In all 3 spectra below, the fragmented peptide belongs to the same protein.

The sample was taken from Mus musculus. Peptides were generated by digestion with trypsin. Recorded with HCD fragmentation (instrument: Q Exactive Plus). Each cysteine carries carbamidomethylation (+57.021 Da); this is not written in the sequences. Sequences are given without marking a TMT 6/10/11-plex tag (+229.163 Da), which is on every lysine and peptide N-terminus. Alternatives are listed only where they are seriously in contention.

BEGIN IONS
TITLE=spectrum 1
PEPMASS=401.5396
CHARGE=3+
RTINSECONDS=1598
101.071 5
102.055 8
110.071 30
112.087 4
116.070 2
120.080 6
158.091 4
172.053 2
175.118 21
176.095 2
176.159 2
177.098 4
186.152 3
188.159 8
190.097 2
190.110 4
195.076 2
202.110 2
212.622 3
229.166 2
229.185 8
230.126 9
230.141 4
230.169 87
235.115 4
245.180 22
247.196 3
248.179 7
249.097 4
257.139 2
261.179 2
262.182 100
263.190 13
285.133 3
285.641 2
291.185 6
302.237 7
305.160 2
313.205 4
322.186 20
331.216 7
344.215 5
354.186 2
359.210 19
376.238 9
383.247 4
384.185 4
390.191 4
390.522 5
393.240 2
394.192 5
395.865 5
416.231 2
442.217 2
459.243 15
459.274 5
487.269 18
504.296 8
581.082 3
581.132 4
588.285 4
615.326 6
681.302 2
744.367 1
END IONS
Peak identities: 175.118 = y1 +R, 322.186 = y2 +F, 459.243 = y3 +H, 230.126 = y3++, 588.285 = y4 +E, 359.210 = b1 +E, 487.269 = b2 +Q, 615.326 = b3 +Q, 744.367 = b4 +E, 158.091 = y1-NH3, 305.160 = y2-NH3, 442.217 = y3-NH3, 285.641 = y4-H2O++, 331.216 = a1, 459.274 = a2, 395.865 = precursor-NH3+++, 101.071 = Q immonium, 102.055 = E immonium, 110.071 = H immonium, 112.087 = R-NH3 immonium, 120.080 = F immonium, 230.169 = intact tag
First choice: EQQEHFR - 99%

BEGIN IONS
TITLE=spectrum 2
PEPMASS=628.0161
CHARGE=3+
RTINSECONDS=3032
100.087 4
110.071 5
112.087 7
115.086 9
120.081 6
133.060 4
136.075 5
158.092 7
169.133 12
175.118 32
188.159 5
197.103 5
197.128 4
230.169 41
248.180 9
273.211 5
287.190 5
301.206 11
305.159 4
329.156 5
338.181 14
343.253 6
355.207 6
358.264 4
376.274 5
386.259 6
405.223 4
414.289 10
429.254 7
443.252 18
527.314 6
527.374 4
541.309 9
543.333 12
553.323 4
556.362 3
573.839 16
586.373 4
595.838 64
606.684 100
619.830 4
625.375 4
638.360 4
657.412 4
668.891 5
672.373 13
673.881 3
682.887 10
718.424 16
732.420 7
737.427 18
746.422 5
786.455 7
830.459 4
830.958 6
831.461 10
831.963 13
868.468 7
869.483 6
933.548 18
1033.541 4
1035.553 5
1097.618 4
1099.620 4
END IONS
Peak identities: 175.118 = y1 +R, 301.206 = b1 +A, 414.289 = b2 +I, 543.333 = b3 +E, 672.373 = b4 +E, 443.252 = b6++ +GR, 541.309 = b8++ +PV, 682.887 = b11++ +PVS, 732.420 = b12++ +V, 158.092 = y1-NH3, 355.207 = y3-CH4SO, 737.427 = y7-CH4SO, 933.548 = y9-CH4SO, 868.468 = b6-NH3, 673.881 = b11-H2O++, 273.211 = a1, 606.684 = precursor-CH4SO+++, 112.087 = R-NH3 immonium, 230.169 = intact tag
First choice: AIEEGRPVPVSVPM(ox)R - 99%

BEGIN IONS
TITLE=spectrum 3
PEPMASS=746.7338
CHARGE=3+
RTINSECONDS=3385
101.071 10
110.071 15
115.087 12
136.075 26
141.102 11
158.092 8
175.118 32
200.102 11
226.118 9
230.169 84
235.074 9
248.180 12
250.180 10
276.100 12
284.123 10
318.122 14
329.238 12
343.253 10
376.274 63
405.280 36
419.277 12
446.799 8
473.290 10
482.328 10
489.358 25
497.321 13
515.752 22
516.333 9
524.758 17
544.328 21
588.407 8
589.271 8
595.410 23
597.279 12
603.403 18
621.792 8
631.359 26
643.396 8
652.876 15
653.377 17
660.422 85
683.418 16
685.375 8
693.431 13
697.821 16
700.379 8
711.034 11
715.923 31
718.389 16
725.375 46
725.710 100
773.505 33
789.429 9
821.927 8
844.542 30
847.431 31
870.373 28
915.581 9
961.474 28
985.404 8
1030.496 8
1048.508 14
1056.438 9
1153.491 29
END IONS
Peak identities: 376.274 = y1 +K, 489.358 = y2 +L, 603.403 = y3 +N, 660.422 = y4 +G, 773.505 = y5 +L, 844.542 = y6 +A, 915.581 = y7 +A, 329.238 = b1 +V, 473.290 = b3 +GS, 544.328 = b4 +A, 631.359 = b5 +S, 718.389 = b6 +S, 847.431 = b7 +E, 961.474 = b8 +N, 1048.508 = b9 +S, 643.396 = y4-NH3, 700.379 = b6-H2O, 1030.496 = b9-H2O, 516.333 = a4, 101.071 = Q immonium, 230.169 = intact tag
First choice: VGSASSENSM(ox)QAALGNLK - 90%

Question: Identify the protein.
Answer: RAS protein activator like-3 (Rasal3, Q8C2K5).

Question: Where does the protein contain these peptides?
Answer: VGSASSENSMQAALGNLK (185-202), AIEEGRPVPVSVPMR (761-775), EQQEHFR (950-956).

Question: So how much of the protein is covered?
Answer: Coverage by residue: 40 of 1041 (4%).